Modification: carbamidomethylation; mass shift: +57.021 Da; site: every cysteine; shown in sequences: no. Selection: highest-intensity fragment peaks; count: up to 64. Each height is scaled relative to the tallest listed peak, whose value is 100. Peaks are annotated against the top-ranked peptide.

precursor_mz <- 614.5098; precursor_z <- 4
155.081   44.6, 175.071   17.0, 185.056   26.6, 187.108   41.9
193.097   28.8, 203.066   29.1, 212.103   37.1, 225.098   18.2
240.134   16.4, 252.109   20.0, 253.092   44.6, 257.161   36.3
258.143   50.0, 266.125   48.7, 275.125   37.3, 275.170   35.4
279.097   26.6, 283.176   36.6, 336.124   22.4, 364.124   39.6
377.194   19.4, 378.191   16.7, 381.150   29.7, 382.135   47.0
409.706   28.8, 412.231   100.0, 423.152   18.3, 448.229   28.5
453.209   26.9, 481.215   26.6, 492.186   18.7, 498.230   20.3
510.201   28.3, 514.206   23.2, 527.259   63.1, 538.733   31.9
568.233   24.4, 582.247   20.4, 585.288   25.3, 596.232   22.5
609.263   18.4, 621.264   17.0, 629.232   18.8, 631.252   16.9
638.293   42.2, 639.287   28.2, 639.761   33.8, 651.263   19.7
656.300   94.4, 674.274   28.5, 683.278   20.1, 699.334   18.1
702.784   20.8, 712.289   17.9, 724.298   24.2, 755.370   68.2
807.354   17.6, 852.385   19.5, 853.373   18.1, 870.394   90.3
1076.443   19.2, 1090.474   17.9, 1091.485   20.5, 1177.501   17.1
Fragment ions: 275.17 = y_2 +QK, 412.23 = y_3 +H, 527.26 = y_4 +D, 656.30 = y_5 +E, 755.37 = y_6 +V, 378.19 = y_6²⁺, 870.39 = y_7 +D, 1090.47 = y_9 +GY, 1177.50 = y_10 +S, 155.08 = b_2 +GP, 212.10 = b_3 +G, 448.23 = b_5 +VH, 585.29 = b_6 +H, 699.33 = b_7 +N, 481.22 = b_9²⁺ +FD, 1076.44 = b_10 +D, 538.73 = b_10²⁺, 582.25 = b_11²⁺ +S, 639.76 = b_12²⁺ +D, 683.28 = b_13²⁺ +S, 257.16 = y_2-H2O, 258.14 = y_2-NH3, 638.29 = y_5-H2O, 852.39 = y_7-H2O, 853.37 = y_7-NH3, 631.25 = b_12-NH3²⁺, 674.27 = b_13-H2O²⁺, 702.78 = b_14-H2O²⁺, 175.07 = internal DS-CO, 185.06 = internal DS-H2O, 203.07 = internal DS, 225.10 = internal DH-CO, 252.11 = internal HN, 253.09 = internal DH, 266.13 = internal HQ, 275.13 = internal HH, 279.10 = internal YD, 364.12 = internal EDH-H2O, 381.15 = internal DHQ, 382.14 = internal EDH, 423.15 = internal DSGY, 514.21 = internal HNFD, 1091.49 = y_9 13C
Candidate sequences:
#1 GPGVHHNFDDSDSGYDVEDHQK, firm, 99%
Modifications: none
Formula: C103H143N31O40
Precursor error: -0.3 ppm
Matched intensity: 75%
Measured neutral mass: 2454.010 Da
Order not shown by the fragments: G1-P2, V4-H5, F8-D9, G14-Y15, Q21-K22

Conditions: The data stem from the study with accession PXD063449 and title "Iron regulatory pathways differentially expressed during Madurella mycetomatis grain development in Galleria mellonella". This one is from Madurella mycetomatis. Conditions of this sample: strain: MM55; material: mycelia; treatment: iron limitation; time: 7 days; medium: iron-deplete yeast nitrogen base with glucose and glutamine, pH 6.5; extract: SDS lysate, FASP tryptic digest. The protein sample was treated with trypsin for digestion. Instrument and fragmentation method: Q Exactive, HCD.